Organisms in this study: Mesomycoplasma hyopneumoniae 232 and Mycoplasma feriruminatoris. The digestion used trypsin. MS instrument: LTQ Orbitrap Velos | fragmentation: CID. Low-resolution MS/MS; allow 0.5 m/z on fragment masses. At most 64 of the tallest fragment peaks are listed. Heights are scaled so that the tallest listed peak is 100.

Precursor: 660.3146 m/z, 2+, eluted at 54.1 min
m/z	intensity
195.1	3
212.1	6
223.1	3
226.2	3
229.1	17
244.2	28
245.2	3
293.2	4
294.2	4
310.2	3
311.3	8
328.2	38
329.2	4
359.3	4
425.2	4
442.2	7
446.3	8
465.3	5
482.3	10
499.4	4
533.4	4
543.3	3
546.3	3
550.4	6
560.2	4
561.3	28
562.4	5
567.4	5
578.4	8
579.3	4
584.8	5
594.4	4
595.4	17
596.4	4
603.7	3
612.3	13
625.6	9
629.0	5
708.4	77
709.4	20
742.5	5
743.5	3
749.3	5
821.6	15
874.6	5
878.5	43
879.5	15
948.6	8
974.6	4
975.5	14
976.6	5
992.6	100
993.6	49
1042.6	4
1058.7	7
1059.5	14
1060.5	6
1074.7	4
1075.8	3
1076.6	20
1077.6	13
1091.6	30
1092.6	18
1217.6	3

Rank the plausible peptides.
NNVNGIFDSDPK
Certainty: 0.99

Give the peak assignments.
212.1 [b2-NH3], 226.2 [y2-H2O], 229.1 [b2], 244.2 [y2], 310.2 [b3-H2O], 311.3 [b3-NH3], 328.2 [b3], 359.3 [y3], 425.2 [b4-NH3], 442.2 [b4], 446.3 [y4], 482.3 [b5-NH3], 499.4 [b5], 543.3 [y5-H2O], 561.3 [y5], 562.4 [y5 iso1], 594.4 [b6-H2O], 595.4 [b6-NH3], 596.4 [b6-NH3 iso1], 612.3 [b6], 708.4 [y6], 709.4 [y6 iso1], 742.5 [b7-NH3], 743.5 [b7-NH3 iso1], 821.6 [y7], 874.6 [b8], 878.5 [y8], 879.5 [y8 iso1], 974.6 [y9-H2O], 975.5 [y9-NH3], 976.6 [y9-NH3 iso1], 992.6 [y9], 993.6 [y9 iso1], 1058.7 [b10-H2O], 1059.5 [b10-NH3], 1060.5 [b10-NH3 iso1], 1074.7 [y10-NH3], 1075.8 [y10-NH3 iso1], 1076.6 [b10], 1077.6 [b10 iso1], 1091.6 [y10], 1092.6 [y10 iso1]

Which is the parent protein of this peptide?
Uridylate kinase (pyrH, Q600A4, Mesomycoplasma hyopneumoniae), residues 161 to 172.

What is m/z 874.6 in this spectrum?
At m/z 874.6 the ion is b8, which denotes the first 8 residues (NNVNGIFD), charge 1+.

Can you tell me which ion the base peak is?
Peak at m/z 992.6, assigned y9: the last 9 residues (NGIFDSDPK), charge 1+.

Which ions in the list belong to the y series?
y2, y3, y4, y5, y6, y7, y8, y9 and y10.